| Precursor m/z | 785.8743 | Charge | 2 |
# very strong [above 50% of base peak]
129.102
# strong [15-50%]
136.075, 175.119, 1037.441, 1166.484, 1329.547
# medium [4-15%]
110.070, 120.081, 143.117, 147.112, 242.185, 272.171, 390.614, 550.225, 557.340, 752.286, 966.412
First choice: LKYEATISDMEDR
Estimated confidence: 99%
Runners-up: n/a
Calculated monoisotopic mass: 1569.7345 Da; Precursor error: -0.3 ppm; Backbone bonds with an ion: 7 of 12; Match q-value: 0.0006; Observed mass: 1569.734 Da; Order not fixed by the main ion series: L1-K2, T6-I7, S8-D9, M10-D12
Ions assigned:
136.075 Y immonium
175.119 y_1
242.185 b_2
550.225 y_4
752.286 y_6
966.412 y_8
1037.441 y_9
1166.484 y_10
1329.547 y_11

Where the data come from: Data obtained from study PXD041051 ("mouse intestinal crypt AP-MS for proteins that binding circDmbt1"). Taxon: Mus musculus. This study looks for mouse intestinal crypt proteins that bind the circular RNA circDmbt1. Crypt protein extracts were pulled down with a biotin-labelled circDmbt1 probe or a control probe and analysed by mass spectrometry. Biotin-coupled circDmbt1 or control RNA probe bound to avidin magnetic beads, incubated with intestinal crypt protein extract; bound proteins eluted, silver stained and analysed by LC-MS/MS on a Q Exactive. Cleavage enzyme: trypsin. Instrument = Q Exactive; fragmentation = HCD.